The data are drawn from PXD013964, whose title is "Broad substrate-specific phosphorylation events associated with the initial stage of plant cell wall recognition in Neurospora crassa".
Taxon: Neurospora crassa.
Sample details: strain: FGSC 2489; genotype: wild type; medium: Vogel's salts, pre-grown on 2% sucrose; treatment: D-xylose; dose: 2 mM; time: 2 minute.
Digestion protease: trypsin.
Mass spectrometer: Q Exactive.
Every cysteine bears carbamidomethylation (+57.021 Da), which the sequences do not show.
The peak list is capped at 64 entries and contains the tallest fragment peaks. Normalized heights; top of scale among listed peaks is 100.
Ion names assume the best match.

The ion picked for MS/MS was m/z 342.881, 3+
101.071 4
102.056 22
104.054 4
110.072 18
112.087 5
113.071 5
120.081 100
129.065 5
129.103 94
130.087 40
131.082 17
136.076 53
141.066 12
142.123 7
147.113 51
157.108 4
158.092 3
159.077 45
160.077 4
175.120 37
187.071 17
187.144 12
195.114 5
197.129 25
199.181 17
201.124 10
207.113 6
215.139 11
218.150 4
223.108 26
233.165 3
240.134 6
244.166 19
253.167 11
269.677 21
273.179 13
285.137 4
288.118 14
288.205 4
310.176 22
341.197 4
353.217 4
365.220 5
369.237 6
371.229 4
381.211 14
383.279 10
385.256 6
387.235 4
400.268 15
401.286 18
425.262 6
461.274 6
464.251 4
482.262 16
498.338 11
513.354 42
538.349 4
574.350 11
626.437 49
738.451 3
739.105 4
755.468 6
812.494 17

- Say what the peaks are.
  [(147.113, "y1+ +K"), (244.166, "y2+ +P"), (400.268, "y3+ +R"), (513.354, "y4+ +L"), (626.437, "y5+ +L"), (812.494, "y7+ +GE"), (215.139, "b2+ +IT"), (129.103, "y1-H2O+"), (130.087, "y1-NH3+"), (738.451, "y6-NH3+"), (369.237, "y6-H2O++"), (197.129, "b2-H2O+"), (187.144, "a2+"), (288.118, "internal-TGE"), (383.279, "internal-LLR"), (102.056, "immonium E"), (112.087, "immonium R-NH3")]

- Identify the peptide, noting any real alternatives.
  ITGELLRPK
Match probability: 99%

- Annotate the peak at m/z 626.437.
  The peak at m/z 626.437 comes from y5+, that is, the last 5 residues (LLRPK), charge 1+.

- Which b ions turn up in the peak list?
  b2.

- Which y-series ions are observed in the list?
  y1, y2, y3, y4, y5 and y7.